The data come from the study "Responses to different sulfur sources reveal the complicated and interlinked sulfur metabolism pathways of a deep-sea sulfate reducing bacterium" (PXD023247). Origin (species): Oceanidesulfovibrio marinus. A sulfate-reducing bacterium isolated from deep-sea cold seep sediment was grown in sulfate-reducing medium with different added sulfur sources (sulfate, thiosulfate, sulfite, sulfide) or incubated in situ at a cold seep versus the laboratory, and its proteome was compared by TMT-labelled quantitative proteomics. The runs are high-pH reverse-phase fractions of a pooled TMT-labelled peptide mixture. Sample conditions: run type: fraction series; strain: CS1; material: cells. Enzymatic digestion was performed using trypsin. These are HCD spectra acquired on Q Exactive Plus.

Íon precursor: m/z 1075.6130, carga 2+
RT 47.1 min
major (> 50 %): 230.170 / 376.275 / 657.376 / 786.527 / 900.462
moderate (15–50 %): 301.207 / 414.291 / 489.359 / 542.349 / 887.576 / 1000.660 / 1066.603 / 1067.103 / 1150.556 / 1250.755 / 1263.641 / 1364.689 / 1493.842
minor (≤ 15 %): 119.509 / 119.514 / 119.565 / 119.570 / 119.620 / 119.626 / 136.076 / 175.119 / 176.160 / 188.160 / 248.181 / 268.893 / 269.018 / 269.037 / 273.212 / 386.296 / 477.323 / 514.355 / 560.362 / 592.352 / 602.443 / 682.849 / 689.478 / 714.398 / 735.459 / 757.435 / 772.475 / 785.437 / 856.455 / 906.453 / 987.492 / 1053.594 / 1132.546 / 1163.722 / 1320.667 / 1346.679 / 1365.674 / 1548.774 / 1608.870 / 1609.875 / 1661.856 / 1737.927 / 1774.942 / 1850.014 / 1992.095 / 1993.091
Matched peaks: 376.275 (y1 +K[TMT6plex]); 489.359 (y2 +L); 602.443 (y3 +I); 689.478 (y4 +S); 786.527 (y5 +P); 887.576 (y6 +T); 1000.660 (y7 +I); 1163.722 (y8 +Y); 1250.755 (y9 +S); 1493.842 (y12 +GAD); 1608.870 (y13 +D); 1850.014 (y15 +LQ); 301.207 (b1 +[TMT6plex]-A); 414.291 (b2 +L); 542.349 (b3 +Q); 657.376 (b4 +D); 714.398 (b5 +G); 785.437 (b6 +A); 900.462 (b7 +D); 987.492 (b8 +S); 1150.556 (b9 +Y); 1263.641 (b10 +I); 1364.689 (b11 +T); 1548.774 (b13 +PS); 1661.856 (b14 +I); 1774.942 (b15 +L); 1132.546 (b9-H2O); 1346.679 (b11-H2O); 273.212 (a1); 386.296 (a2); 514.355 (a3); 757.435 (a6); 1066.603 (parent-H2O++); 1067.103 (parent-NH3++); 136.076 (imm. Y); 230.170 (intact tag); 1609.875 (y13 iso1)
Putative peptide: [TMT6plex]-ALQDGADSYITPSILK[TMT6plex], probability 0.99
Mods: a TMT 6/10/11-plex tag on the N-terminus and a TMT 6/10/11-plex tag on K16
Elemental formula: C91[13C]8H162N20[15N]2O30
Calculated monoisotopic mass: 2149.2036 Da
Error: +3.6 ppm
Bonds covered: 15 of 15
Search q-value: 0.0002
Neutral mass: 2149.211 Da
Order taken from the database: none